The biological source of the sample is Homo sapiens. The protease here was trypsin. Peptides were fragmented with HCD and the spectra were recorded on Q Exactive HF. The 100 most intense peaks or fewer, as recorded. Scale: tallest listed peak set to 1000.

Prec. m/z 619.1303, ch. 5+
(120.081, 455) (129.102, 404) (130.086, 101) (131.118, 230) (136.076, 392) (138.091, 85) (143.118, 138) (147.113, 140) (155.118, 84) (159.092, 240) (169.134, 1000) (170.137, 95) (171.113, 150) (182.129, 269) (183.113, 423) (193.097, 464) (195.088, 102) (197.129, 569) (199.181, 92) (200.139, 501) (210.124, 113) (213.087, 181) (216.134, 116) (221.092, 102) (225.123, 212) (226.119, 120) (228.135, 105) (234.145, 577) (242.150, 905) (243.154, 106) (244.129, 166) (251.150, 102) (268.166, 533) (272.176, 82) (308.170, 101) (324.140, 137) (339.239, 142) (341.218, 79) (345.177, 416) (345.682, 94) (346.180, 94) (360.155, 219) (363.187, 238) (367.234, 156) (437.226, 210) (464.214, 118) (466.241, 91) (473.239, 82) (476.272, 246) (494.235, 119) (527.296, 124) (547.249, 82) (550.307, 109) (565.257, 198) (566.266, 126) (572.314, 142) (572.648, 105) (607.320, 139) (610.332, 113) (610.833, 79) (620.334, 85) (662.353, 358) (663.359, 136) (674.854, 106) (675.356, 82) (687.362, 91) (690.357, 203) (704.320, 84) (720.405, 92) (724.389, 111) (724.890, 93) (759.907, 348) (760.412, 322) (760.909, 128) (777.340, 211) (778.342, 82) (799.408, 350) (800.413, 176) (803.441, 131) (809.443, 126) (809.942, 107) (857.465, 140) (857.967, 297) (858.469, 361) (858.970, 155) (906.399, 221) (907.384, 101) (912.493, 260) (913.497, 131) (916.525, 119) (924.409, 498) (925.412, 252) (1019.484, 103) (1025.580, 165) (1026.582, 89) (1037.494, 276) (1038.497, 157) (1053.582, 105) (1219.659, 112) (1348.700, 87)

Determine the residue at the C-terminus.
K, lysine.

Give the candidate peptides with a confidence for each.
GYDKTPDFILQVPVAVEGHIIHWIESK
Certainty: 0.99

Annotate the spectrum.
int(VP-CO) 169.134
int(LQ) 242.150
y2 234.145
int(VP) 197.129
int(PVA) 268.166
int(QV-CO) 200.139
b8 924.409
a2 193.097
imm F 120.081
y3-H2O 345.177
y1-H2O 129.102
imm Y 136.076
y15++ isotope 858.469
y5 662.353
y6 799.408
y13++ 759.907
y13++ isotope 760.412
y15++ 857.967
b9 1037.494
y7 912.493
b8 isotope 925.412
y4 476.272
imm W 159.092
y3 363.187
b8-H2O 906.399
int(PDF) 360.155
b7 777.340
b5 565.257
int(PD) 213.087
y6 isotope 800.413
int(DK) 244.129
y8 1025.580
b9 isotope 1038.497
int(VPVA) 367.234
y15++ 2nd isotope 858.970
int(VA) 171.113
y15+++ 572.314
y1 147.113
int(VA-CO) 143.118
y5 isotope 663.359
y7 isotope 913.497
y13++ 2nd isotope 760.909
y14++ 809.443
b4 464.214
y2-H2O 216.134
y10++ 610.332
y10 1219.659
y12++ 724.389
y14++ isotope 809.942
y11++ 674.854
int(LQ) isotope 243.154
int(QV) 228.135
y15+++ isotope 572.648
b9-H2O 1019.484
int(HI) 251.150
int(GH) 195.088
b2 221.092
y1-NH3 130.086
b8-NH3 907.384
int(GHI) 308.170
int(VP-CO) isotope 170.137
y3-H2O isotope 346.180
y12++ isotope 724.890
y8 isotope 1026.582
y11 1348.700
y11++ isotope 675.356
b7 isotope 778.342
b5-H2O 547.249
int(PDFI) 473.239
int(LQV) 341.218
y10++ isotope 610.833

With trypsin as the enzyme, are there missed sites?
1; cleavage was missed after K4.

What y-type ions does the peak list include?
y1, y2, y3, y4, y5, y6, y7, y8, y10, y11, y12, y13, y14 and y15.

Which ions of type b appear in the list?
b2, b4, b5, b7, b8 and b9.

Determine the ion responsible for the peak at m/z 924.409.
The signal at m/z 924.409 is annotated b8: the first 8 residues (GYDKTPDF), charge 1+.